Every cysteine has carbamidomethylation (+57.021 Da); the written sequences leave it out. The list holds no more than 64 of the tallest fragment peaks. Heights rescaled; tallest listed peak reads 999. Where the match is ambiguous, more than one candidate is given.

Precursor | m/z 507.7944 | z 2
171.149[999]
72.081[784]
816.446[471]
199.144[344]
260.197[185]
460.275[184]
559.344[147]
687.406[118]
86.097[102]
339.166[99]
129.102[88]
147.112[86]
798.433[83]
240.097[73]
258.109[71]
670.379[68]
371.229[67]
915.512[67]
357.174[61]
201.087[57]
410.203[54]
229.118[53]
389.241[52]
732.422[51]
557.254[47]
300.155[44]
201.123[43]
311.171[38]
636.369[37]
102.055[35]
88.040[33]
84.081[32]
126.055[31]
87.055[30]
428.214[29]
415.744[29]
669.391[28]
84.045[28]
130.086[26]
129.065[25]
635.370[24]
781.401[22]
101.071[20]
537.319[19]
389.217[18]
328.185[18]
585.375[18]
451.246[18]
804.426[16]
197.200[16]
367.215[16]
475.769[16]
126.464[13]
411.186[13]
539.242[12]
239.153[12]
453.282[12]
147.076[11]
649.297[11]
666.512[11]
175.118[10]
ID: VVEQVAELK (confidence 99%)
Modifications: none; Chemical formula: C45H79N11O15; Mass error: -1.4 ppm; Share of listed intensity explained: 87%; Cleavages seen: 8 of 8; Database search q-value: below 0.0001; Taxon: Sordaria macrospora
Peak annotations:
immonium V 72.081
immonium E-H2O 84.045
immonium K-NH3 84.081
immonium L/I 86.097
immonium Q 101.071
immonium E 102.055
y1-H2O+ 129.102
y1-NH3+ 130.086
y1+ 147.112
a2+ 171.149
b2+ 199.144
internal AE 201.087
internal VE-CO 201.123
internal VE 229.118
internal EQ-H2O 240.097
internal EQ 258.109
y2+ 260.197
internal VAE 300.155
b3+ 328.185
internal VEQ-H2O 339.166
internal VEQ 357.174
y3-H2O+ 371.229
y3+ 389.241
internal EQVA 428.214
y4+ 460.275
y5+ 559.344
y6-H2O+ 669.391
y6-NH3+ 670.379
y6+ 687.406
y7-H2O+ 798.433
y7+ 816.446
y8+ 915.512

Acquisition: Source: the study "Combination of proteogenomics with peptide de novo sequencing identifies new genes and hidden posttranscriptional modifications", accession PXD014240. Organism of origin: Sordaria macrospora. Recorded for this sample: strain: R19027 (wild type); genotype: wild type; genome: PRJNA391581; material: mycelium; time: 7 days; medium: BMM liquid medium; method: trypsin digestion, pH 8. The protease used was trypsin.